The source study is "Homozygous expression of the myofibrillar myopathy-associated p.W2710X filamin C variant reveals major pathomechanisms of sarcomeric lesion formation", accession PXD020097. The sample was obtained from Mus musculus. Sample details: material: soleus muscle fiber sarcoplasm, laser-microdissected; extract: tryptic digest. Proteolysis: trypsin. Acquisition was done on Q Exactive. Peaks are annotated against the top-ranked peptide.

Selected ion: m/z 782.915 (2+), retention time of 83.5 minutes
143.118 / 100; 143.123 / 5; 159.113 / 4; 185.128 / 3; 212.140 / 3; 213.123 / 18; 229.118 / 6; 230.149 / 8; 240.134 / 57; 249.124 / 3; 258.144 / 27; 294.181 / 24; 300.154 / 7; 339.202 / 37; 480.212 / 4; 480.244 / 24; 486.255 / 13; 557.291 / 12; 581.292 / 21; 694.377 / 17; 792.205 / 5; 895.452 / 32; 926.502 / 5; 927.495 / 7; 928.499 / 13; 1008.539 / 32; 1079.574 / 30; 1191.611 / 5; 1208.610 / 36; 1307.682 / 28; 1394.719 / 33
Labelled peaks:
143.118 → a1
240.134 → b2-H2O
339.202 → b3-H2O
1208.610 → y11
1394.719 → y13
1008.539 → y9
895.452 → y8
1079.574 → y10
1307.682 → y12
258.144 → b2
480.244 → y4
294.181 → y2
581.292 → y5
694.377 → y6
486.255 → b4
557.291 → b5
230.149 → a2
300.154 → internal VEA
229.118 → internal VE
185.128 → internal AL
Proposed sequence: (+57.02)-LSVEALNSLTGEFK (85%) or none of these (15%)
Chemical formula: C69H113N17O24; Explained intensity: 88%; Cleavages seen: 10 of 13; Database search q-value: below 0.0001; Organism: Mus musculus